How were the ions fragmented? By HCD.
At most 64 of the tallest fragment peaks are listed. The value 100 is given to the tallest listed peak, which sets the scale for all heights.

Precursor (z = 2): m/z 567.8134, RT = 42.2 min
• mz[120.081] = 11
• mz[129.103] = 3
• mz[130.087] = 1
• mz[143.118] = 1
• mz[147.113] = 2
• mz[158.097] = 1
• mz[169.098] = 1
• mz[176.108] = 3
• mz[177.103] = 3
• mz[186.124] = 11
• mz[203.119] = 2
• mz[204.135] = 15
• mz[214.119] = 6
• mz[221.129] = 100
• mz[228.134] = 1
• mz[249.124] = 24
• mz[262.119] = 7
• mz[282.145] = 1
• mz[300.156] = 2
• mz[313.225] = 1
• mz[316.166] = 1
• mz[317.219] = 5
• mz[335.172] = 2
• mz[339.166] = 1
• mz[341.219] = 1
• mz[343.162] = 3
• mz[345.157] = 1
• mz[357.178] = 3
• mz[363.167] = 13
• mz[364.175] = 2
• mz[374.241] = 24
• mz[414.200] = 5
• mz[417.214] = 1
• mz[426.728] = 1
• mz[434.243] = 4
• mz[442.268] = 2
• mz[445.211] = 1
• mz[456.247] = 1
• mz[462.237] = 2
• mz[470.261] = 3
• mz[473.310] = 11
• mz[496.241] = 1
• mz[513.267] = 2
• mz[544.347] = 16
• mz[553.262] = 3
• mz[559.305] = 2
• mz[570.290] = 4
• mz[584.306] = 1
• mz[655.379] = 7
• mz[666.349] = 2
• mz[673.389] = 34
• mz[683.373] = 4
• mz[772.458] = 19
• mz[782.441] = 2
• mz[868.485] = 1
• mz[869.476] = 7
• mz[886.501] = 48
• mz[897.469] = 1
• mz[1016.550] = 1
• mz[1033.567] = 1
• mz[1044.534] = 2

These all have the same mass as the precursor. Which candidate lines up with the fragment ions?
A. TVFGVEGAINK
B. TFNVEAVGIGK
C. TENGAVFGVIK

(B)
Count the b and y ions that match: 3 for A, 13 for B and 2 for C.

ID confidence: 99%
Peak annotations: [(147.11, "y1"), (204.14, "y2"), (317.22, "y3"), (374.24, "y4"), (473.31, "y5"), (544.35, "y6"), (673.39, "y7"), (772.46, "y8"), (886.50, "y9"), (1033.57, "y10"), (249.12, "b2"), (363.17, "b3"), (462.24, "b4"), (129.10, "y1-H2O"), (130.09, "y1-NH3"), (186.12, "y2-H2O"), (655.38, "y7-H2O"), (868.49, "y9-H2O"), (869.48, "y9-NH3"), (1016.55, "y10-NH3"), (345.16, "b3-H2O"), (445.21, "b4-NH3"), (221.13, "a2"), (335.17, "a3"), (434.24, "a4"), (559.31, "p-NH3++"), (214.12, "int. NV"), (228.13, "int. AVG"), (262.12, "int. FN"), (282.15, "int. VEA-H2O"), (300.16, "int. VEA"), (341.22, "int. AVGI"), (343.16, "int. NVE"), (357.18, "int. EAVG"), (414.20, "int. NVEA"), (120.08, "imm(F)")]